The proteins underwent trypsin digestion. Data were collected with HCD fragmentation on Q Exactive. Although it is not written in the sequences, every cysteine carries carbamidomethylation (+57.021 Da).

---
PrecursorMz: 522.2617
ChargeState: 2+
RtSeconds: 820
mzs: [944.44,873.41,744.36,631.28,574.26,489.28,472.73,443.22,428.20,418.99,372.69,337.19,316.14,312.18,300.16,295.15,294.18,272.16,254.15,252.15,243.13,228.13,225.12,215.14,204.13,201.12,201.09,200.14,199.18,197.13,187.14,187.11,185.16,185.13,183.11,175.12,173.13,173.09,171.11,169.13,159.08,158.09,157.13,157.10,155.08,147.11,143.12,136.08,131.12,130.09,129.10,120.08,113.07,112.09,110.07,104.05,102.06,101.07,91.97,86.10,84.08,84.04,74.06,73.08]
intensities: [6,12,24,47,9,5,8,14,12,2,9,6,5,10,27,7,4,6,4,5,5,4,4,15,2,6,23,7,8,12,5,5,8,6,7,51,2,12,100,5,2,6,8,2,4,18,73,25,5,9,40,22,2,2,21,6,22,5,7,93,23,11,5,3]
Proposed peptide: VAELGMMHR
Match confidence: 0.99
Close rivals: none found
Modifications: none | Calculated mass: 1042.5052 Da | Error: +3.5 ppm | Share of listed intensity explained: 69% | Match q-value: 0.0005 | Measured neutral mass: 1042.509 Da
Fragment assignments:
  175.12 y1
  312.18 y2
  443.22 y3
  574.26 y4
  631.28 y5
  316.14 y5 2+
  744.36 y6
  372.69 y6 2+
  873.41 y7
  944.44 y8
  472.73 y8 2+
  171.11 b2
  300.16 b3
  158.09 y1-NH3
  295.15 y2-NH3
  428.20 y7-H2O 2+
  143.12 a2
  272.16 a3
  173.09 int(AE-CO)
  201.09 int(AE)
  215.14 int(EL-CO)
  225.12 int(EL-H2O)
  243.13 int(EL)
  84.04 imm. E-H2O
  86.10 imm. L/I
  102.06 imm. E
  104.05 imm. M
  110.07 imm. H
  112.09 imm. R-NH3